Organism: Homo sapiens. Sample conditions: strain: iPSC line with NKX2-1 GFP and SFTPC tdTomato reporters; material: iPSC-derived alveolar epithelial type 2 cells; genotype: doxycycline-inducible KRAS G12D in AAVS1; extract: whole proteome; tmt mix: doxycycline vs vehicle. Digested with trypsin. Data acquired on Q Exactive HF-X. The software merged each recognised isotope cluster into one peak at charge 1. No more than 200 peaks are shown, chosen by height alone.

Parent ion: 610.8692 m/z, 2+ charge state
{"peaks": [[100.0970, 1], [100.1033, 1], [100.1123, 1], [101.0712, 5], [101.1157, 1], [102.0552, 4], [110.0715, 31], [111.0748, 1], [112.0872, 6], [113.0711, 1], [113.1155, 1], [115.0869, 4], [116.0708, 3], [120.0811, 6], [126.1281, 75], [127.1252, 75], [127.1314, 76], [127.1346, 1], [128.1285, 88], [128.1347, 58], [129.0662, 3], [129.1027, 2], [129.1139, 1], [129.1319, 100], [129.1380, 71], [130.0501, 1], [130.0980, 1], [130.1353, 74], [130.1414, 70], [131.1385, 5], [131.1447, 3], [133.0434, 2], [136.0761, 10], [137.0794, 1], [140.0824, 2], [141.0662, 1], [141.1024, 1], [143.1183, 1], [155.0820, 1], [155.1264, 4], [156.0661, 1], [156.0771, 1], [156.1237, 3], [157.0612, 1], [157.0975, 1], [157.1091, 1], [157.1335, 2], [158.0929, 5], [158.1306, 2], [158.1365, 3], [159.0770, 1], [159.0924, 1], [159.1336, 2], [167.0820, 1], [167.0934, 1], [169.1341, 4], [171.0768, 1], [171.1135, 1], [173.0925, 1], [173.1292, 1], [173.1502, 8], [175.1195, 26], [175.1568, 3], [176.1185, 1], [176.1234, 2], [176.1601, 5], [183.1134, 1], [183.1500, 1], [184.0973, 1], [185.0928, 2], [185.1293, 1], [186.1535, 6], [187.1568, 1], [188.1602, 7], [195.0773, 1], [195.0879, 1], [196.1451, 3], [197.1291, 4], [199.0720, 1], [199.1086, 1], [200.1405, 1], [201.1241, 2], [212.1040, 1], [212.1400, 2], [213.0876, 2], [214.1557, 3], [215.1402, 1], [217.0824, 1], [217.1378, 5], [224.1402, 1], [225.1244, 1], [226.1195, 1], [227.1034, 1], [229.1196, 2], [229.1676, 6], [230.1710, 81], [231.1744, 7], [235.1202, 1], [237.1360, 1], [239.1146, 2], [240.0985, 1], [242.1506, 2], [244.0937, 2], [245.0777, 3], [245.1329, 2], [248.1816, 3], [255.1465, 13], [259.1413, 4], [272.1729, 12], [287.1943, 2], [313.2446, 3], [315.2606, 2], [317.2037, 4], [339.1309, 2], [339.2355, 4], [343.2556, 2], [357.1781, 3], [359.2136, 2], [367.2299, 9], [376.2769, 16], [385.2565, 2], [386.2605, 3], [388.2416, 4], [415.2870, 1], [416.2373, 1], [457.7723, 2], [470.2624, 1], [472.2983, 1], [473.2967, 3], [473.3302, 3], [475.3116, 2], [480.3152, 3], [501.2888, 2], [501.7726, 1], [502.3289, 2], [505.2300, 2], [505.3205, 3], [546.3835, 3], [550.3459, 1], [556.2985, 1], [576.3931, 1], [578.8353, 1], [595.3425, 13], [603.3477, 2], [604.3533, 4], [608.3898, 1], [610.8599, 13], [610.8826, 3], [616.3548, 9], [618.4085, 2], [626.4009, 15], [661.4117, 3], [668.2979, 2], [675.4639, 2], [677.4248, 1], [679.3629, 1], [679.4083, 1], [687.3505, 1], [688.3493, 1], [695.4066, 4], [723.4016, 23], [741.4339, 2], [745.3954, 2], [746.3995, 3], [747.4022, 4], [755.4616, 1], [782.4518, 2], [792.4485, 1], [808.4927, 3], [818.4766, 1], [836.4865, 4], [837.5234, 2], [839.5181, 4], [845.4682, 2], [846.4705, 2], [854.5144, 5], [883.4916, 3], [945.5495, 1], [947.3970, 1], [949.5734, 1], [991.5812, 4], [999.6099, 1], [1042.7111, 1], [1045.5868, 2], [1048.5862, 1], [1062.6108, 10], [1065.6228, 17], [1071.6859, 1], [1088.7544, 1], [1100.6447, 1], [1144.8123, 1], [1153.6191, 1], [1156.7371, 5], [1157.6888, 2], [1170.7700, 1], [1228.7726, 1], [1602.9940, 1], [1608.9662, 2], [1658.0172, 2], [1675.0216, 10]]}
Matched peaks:
101.0712	imm(Q)
110.0715	imm(H)
111.0748	imm(H) isotope
112.0872	imm(R-NH3)
126.1281	reporter
127.1252	reporter
127.1314	reporter
127.1346	reporter
128.1285	reporter
128.1347	reporter
129.1139	imm(R)
129.1319	reporter
129.1380	reporter
130.1353	reporter
130.1414	reporter
131.1385	reporter
131.1447	reporter
157.1091	y1-H2O
158.0929	y1-NH3
175.1195	y1
176.1234	y1 isotope
230.1710	whole tag
231.1744	whole tag isotope
255.1465	y2-NH3
272.1729	y2
339.2355	a1
357.1781	internal-LDQ
367.2299	b1
385.2565	y3
470.2624	internal-LDQI
480.3152	b2
595.3425	b3
626.4009	y5
695.4066	a4
723.4016	b4
741.4339	y6
808.4927	a5
818.4766	b5-H2O
836.4865	b5
854.5144	y7
949.5734	b6
Putative peptide: (tmt)-HLDQIIPR
Reliability: confident, 99%
Alternatives: n/a
Monoisotopic mass: 1219.7240 Da
Matched intensity: 72%
Backbone bonds with an ion: 7 of 7
From protein: Stalled ribosome sensor GCN1 (GCN1, Q92616)
Protein positions: 705-712
Observed mass: 1219.724 Da